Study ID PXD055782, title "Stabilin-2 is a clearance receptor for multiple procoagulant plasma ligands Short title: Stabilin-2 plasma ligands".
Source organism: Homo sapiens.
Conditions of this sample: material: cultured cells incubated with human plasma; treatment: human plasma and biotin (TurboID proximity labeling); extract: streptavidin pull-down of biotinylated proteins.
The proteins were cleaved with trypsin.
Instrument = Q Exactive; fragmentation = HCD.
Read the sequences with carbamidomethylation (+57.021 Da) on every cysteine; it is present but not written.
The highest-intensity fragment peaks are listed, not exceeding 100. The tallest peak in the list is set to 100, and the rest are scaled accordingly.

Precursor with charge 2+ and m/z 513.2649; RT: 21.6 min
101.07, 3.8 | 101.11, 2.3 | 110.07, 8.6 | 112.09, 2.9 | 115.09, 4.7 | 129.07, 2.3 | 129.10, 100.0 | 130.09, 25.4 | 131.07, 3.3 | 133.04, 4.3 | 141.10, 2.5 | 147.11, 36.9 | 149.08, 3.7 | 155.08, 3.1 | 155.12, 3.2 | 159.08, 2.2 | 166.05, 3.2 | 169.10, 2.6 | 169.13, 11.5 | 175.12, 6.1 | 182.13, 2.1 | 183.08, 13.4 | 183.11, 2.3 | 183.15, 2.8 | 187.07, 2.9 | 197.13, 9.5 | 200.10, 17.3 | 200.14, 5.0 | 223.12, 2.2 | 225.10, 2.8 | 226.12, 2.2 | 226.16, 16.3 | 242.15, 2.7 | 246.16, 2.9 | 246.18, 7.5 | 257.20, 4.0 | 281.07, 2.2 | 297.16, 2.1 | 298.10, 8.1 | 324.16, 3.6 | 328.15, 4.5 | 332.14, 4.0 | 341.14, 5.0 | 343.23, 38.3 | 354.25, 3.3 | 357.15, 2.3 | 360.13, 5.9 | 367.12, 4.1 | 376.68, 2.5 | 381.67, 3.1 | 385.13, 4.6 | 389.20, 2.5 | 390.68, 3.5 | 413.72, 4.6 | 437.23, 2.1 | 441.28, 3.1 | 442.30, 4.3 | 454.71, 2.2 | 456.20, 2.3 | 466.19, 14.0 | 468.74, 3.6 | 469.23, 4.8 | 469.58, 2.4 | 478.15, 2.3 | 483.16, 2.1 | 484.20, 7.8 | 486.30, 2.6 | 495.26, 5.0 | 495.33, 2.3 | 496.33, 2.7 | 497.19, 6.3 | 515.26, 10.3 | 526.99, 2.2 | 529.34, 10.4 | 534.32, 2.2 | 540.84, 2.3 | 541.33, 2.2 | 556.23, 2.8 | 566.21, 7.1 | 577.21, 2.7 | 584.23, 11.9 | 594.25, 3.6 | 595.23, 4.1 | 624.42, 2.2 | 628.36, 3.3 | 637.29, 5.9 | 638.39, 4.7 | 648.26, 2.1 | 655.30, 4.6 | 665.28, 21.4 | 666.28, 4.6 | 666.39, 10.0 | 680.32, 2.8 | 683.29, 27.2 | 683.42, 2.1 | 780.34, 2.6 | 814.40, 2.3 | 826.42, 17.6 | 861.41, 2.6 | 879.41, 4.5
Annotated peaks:
m/z 147.11: y1+ +K
m/z 246.18: y2+ +V
m/z 343.23: y3+ +P
m/z 442.30: y4+ +V
m/z 529.34: y5+ +S
m/z 666.39: y6+ +H
m/z 826.42: y7+ +C
m/z 413.72: y7++
m/z 200.10: b2+ +AQ
m/z 360.13: b3+ +C
m/z 497.19: b4+ +H
m/z 584.23: b5+ +S
m/z 683.29: b6+ +V
m/z 780.34: b7+ +P
m/z 390.68: b7++
m/z 879.41: b8+ +V
m/z 129.10: y1-H2O+
m/z 130.09: y1-NH3+
m/z 468.74: y8-H2O++
m/z 183.08: b2-NH3+
m/z 566.21: b5-H2O+
m/z 665.28: b6-H2O+
m/z 381.67: b7-H2O++
m/z 861.41: b8-H2O+
m/z 332.14: a3+
m/z 556.23: a5+
m/z 655.30: a6+
m/z 169.13: int(VP-CO)
m/z 197.13: int(VP)
m/z 225.10: int(HS)
m/z 298.10: int(CH)
m/z 324.16: int(HSV)
m/z 367.12: int(CHS-H2O)
m/z 385.13: int(CHS)
m/z 484.20: int(CHSV)
m/z 101.07: immonium Q
m/z 101.11: immonium K
m/z 110.07: immonium H
m/z 133.04: immonium C(cam)
Putative peptide: AQCHSVPVK 0.99
PTMs: only the fixed ones; Theoretical neutral mass: 1024.5124 Da; Precursor mass error: +2.8 ppm; Bond coverage: 7 of 8; Source protein: Tissue-type plasminogen activator (PLAT, P00750); Protein positions: 76-84